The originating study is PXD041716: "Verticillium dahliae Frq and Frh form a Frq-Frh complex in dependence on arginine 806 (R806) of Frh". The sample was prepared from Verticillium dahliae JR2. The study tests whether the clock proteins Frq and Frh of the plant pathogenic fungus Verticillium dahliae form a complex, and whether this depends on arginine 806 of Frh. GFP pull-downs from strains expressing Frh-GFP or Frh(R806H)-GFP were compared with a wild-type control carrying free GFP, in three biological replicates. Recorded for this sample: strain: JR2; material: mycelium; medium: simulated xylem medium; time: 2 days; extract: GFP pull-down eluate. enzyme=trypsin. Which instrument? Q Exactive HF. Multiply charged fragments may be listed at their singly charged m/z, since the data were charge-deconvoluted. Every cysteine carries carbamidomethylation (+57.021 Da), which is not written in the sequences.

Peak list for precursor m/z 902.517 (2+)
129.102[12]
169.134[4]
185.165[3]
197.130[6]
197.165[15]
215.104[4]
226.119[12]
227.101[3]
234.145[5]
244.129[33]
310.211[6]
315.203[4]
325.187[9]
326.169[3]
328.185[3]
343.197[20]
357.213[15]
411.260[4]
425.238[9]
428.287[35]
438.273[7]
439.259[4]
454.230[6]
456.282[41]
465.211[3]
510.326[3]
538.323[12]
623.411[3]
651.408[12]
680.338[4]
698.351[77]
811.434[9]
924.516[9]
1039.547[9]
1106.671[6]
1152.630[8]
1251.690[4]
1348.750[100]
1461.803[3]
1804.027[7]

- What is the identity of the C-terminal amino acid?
  Lysine, i.e. K.

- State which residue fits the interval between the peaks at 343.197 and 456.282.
  The peaks are 113.085 apart, matching leucine or isoleucine (L/I) with residue mass 113.084.

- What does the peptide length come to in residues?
  16 amino acid residues.

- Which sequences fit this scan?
  KDVIPVIDLLPFGYSK
Posterior probability: 99%

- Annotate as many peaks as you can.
  y2+ 234.145
y4+ 454.230
y6+ 698.351
y7+ 811.434
y8+ 924.516
y9+ 1039.547
y10+ 1152.630
y11+ 1251.690
y12+ 1348.750
b2+ 244.129
b3+ 343.197
b4+ 456.282
y1-H2O+ 129.102
y6-H2O+ 680.338
b2-H2O+ 226.119
b2-NH3+ 227.101
b3-H2O+ 325.187
b3-NH3+ 326.169
b4-H2O+ 438.273
b4-NH3+ 439.259
a3+ 315.203
a4+ 428.287
parent+ 1804.027
PV-CO internal 169.134
PV internal 197.130
DV internal 215.104
VIP internal 310.211
DVI internal 328.185
DVIP internal 425.238
PFGY internal 465.211
PVIDL internal 538.323
PVIDLL internal 651.408